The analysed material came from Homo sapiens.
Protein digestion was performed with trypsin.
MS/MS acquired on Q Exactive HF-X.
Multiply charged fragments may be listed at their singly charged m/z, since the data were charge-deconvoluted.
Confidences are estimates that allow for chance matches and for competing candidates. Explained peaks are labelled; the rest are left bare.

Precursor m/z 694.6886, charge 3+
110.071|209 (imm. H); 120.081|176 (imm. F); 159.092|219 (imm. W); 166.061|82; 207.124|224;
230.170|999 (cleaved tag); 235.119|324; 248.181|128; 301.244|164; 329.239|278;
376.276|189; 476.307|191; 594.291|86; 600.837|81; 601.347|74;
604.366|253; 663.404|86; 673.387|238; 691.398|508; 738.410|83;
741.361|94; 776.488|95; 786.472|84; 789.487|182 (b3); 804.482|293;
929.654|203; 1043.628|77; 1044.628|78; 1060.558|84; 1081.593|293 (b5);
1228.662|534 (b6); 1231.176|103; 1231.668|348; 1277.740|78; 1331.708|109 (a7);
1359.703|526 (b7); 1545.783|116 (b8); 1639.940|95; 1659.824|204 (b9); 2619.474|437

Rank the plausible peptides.
(tmt)-SK(tmt)DYEFMWNPHLG
Reliability: near certain, 98%

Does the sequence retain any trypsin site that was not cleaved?
1, on the C-terminal side of K2.

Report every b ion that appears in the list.
b3, b5, b6, b7, b8 and b9.

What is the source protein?
Creatine kinase B-type (CKB, P12277), residues 266 to 278.